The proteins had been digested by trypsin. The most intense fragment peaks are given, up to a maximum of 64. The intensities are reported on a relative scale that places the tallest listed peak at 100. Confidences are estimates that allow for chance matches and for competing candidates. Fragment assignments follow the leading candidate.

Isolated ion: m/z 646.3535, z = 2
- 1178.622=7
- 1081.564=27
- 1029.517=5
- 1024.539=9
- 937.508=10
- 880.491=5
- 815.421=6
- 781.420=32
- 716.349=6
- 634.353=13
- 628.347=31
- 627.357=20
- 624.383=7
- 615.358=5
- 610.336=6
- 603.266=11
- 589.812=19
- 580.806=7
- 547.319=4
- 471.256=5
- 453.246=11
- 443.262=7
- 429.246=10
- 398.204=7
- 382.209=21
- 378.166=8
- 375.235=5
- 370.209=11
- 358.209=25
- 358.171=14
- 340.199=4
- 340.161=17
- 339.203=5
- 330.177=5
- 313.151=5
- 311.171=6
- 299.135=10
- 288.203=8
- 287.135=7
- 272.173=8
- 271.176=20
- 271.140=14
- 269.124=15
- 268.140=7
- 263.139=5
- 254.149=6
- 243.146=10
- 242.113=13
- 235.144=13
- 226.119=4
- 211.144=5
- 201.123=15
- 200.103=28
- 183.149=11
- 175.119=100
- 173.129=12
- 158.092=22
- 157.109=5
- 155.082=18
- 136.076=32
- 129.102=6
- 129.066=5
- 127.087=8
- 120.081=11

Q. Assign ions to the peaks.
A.
| m/z | ion |
|---|---|
| 175.119 | y1 |
| 547.319 | y5 |
| 634.353 | y6 |
| 781.420 | y7 |
| 880.491 | y8 |
| 937.508 | y9 |
| 1024.539 | y10 |
| 1081.564 | y11 |
| 1178.622 | y12 |
| 589.812 | y12^2 |
| 211.144 | b2 |
| 157.109 | y1-18 |
| 158.092 | y1-17 |
| 443.262 | y4-17 |
| 382.209 | y7-18^2 |
| 580.806 | y12-18^2 |
| 183.149 | a2 |
| 242.113 | PGS internal |
| 299.135 | PGSG internal |
| 398.204 | PGSGV internal |
| 120.081 | imm F |

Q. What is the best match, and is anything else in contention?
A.
1. IPGSGVFSSSVVR [99%]

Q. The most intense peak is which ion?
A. That peak, m/z 175.119, is y1: the last residue (R), charge 1+.

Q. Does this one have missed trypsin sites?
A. None present.